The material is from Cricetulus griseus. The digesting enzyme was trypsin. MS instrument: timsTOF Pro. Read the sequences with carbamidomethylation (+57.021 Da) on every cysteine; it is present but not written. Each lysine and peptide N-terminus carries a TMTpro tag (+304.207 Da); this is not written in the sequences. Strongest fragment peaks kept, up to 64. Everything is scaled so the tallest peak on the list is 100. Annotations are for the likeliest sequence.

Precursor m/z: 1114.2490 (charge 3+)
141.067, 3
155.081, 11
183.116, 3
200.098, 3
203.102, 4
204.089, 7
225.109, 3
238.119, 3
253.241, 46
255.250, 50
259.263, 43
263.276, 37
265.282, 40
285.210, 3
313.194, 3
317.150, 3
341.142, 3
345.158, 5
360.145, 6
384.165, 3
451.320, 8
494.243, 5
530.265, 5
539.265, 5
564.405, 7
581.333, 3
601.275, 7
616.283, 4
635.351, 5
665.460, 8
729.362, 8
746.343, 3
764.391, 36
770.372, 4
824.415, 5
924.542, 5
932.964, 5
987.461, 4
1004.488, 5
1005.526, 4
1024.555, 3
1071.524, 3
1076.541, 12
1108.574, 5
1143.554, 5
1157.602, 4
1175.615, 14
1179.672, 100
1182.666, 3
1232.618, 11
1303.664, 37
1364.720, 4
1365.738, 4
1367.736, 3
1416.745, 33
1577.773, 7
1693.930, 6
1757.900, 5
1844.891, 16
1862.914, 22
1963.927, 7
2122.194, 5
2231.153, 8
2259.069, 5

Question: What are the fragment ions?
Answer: 451.32 y1 | 564.41 y2 | 665.46 y3 | 924.54 y5 | 1179.67 y8 | 1365.74 y10 | 1693.93 y13 | 635.35 b3 | 764.39 b4 | 1076.54 b8 | 1175.62 b9 | 1232.62 b10 | 1303.66 b11 | 1416.75 b12 | 1862.91 b16 | 2259.07 b20 | 581.33 y8-H2O^2 | 1157.60 b9-H2O | 1844.89 b16-H2O | 1108.57 parent-NH3^3 | 155.08 int PG | 345.16 int ALC

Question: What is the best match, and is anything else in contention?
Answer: AQMEPGSAVGALCAQSIGEPGTQMTLK, probability 99%

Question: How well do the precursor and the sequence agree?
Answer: Error +3.9 ppm vs. calculated m/z 1114.2447.